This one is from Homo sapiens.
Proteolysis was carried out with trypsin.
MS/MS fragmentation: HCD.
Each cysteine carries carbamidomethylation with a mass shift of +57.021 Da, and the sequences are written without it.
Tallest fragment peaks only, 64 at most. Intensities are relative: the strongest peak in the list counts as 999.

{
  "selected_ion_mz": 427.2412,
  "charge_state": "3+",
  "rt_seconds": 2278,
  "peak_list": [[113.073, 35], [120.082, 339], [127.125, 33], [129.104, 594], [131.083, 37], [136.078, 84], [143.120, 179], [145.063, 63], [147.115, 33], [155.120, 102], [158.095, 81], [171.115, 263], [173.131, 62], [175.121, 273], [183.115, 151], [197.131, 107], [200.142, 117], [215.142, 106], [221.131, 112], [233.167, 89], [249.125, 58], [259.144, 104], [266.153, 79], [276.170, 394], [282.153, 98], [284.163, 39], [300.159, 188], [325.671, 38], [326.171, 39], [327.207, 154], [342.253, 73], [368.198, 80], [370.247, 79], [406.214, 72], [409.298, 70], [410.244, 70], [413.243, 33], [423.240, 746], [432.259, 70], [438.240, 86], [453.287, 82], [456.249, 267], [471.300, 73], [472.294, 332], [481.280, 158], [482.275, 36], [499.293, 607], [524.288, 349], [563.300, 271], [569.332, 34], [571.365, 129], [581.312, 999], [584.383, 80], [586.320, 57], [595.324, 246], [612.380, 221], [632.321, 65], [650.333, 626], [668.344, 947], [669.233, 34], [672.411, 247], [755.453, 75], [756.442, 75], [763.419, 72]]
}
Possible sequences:
1. AKGLEISGTFTR - near certain
Organism: Homo sapiens
Residues the ladder does not order: A1-K2, G3-L4
Assignments: y5 at 581.31; y6 at 668.34; y3 at 423.24; y6-H2O at 650.33; b5 at 499.29; y2 at 276.17; y4 at 524.29; imm F at 120.08; y1 at 175.12; y5-H2O at 563.30; int GL at 171.12; b6 at 612.38; int GLE at 300.16; int GL-CO at 143.12; b5-H2O at 481.28; b2-NH3 at 183.12; b2 at 200.14; int TF-CO at 221.13; y2-NH3 at 259.14; y5-H2O 2+ at 282.15; y1-NH3 at 158.10; a6 at 584.38; b4 at 370.25; a4 at 342.25; a5 at 471.30; y3-NH3 at 406.21; y7-H2O at 763.42; int SG at 145.06; int TF at 249.13; y6-H2O 2+ at 325.67; int GLEI at 413.24